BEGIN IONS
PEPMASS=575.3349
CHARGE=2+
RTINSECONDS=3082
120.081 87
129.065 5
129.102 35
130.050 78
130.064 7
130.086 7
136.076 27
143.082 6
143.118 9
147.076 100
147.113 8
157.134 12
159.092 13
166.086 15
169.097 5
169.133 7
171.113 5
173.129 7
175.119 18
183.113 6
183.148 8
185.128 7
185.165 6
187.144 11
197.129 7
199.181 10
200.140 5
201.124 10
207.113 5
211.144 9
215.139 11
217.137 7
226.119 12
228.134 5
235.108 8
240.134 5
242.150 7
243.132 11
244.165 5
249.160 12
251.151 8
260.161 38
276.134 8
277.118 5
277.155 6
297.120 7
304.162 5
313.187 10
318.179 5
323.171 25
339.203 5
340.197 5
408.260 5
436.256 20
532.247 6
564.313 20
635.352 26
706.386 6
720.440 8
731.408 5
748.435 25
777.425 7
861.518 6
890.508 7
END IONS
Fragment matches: 129.065 [y1-H2O+], 130.050 [y1-NH3+], 143.082 [b2+], 147.076 [y1+], 240.134 [b3+], 242.150 [y2-H2O+], 243.132 [y2-NH3+], 260.161 [y2+], 313.187 [internal LQA], 323.171 [internal PPQ], 339.203 [internal PQL], 436.256 [internal PPQL], 564.313 [internal PPQLQ], 635.352 [internal PPQLQA], 706.386 [b7+], 777.425 [b8+], 890.508 [b9+]
Candidate peptides:
- AAPPQLQALLQ	0.99
Molecular formula: C52H88N14O15
Error: -0.1 ppm
Intensity explained: 43%
Bond coverage: 6 of 10
Protein: Peroxisomal membrane protein 4 (Pxmp4, Q9JJW0)
Residues whose order the peaks leave open: P4-Q7

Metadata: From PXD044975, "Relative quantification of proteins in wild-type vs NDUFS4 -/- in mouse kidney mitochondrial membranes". The sample was prepared from Mus musculus. Kidney mitochondrial membranes (20 µg) digested with trypsin in 0.5% deoxycholate for 48 h; deoxycholate removed by ethyl acetate extraction; nano C18 reverse-phase LC, 84 min gradient; Q Exactive Plus, HCD top-10 DDA, label-free. Conditions of this sample: material: kidney mitochondrial membranes; genotype: wild type; health: healthy; time: age 4-5 weeks. The peptides result from digestion with trypsin. Acquired with HCD fragmentation.